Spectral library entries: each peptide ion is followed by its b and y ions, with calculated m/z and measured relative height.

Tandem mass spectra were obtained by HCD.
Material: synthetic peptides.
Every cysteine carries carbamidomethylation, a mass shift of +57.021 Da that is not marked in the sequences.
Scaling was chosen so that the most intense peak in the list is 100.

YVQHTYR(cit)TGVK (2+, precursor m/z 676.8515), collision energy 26
```
147.11 40 = y1
246.18 8 = y2
263.14 49 = b2
303.20 22 = y3
391.20 58 = b3
404.25 59 = y4
481.76 32 = y8++
528.26 55 = b4
545.79 100 = y9++
554.26 6 = b9++
561.34 13 = y5
595.32 34 = y10++
629.30 31 = b5
724.40 35 = y6
792.37 9 = b6
825.45 66 = y7
949.45 6 = b7
962.51 81 = y8
1050.50 4 = b8
1090.56 32 = y9
1107.52 8 = b9
1206.59 19 = b10
```

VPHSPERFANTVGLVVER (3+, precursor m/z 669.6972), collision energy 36
```
175.12 19 = y1
197.13 6 = b2
304.16 1 = y2
334.19 6 = b3
403.23 4 = y3
421.22 5 = b4
502.30 6 = y4
615.38 2 = y5
647.31 1 = b6
672.40 28 = y6
680.89 7 = y12++
745.41 1 = y13++
771.47 8 = y7
793.94 88 = y14++
837.45 100 = y15++
872.52 4 = y8
905.98 46 = y16++
954.51 10 = y17++
986.56 5 = y9
1057.60 4 = y10
1204.67 4 = y11
```

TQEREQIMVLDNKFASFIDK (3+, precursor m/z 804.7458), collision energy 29
```
147.11 37 = y1
230.11 6 = b2
262.14 59 = y2
375.22 15 = y3
386.68 25 = b6++
443.22 63 = b7++
508.75 52 = b8++
522.29 9 = y4
535.29 35 = y9++
558.28 28 = b9++
592.80 13 = y10++
609.32 24 = y5
649.34 22 = y11++
680.36 33 = y6
698.88 8 = y12++
764.40 8 = y13++
772.36 37 = b6
793.40 14 = b13++
827.43 100 = y7
866.94 24 = b14++
885.44 77 = b7
902.46 8 = b15++
955.52 14 = y8
1016.48 74 = b8
1019.51 9 = b17++
1069.57 22 = y9
1076.05 8 = b18++
1115.55 79 = b9
1133.56 28 = b19++
1184.59 49 = y10
1228.64 37 = b10
1297.68 37 = y11
1343.66 42 = b11
1457.71 17 = b12
```

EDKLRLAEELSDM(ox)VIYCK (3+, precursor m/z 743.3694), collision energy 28
```
147.11 25 = y1
307.14 50 = y2
470.21 100 = y3
516.23 13 = y8++
542.79 41 = b9++
572.77 11 = y9++
583.29 59 = y4
599.33 30 = b10++
682.36 59 = y5
700.36 42 = b12++
773.87 34 = b13++
823.41 37 = b14++
829.39 13 = y6
879.95 12 = b15++
928.47 15 = y15++
944.42 42 = y7
955.52 12 = b8
961.48 8 = b16++
1031.45 90 = y8
1084.56 29 = b9
1144.54 29 = y9
1197.65 26 = b10
```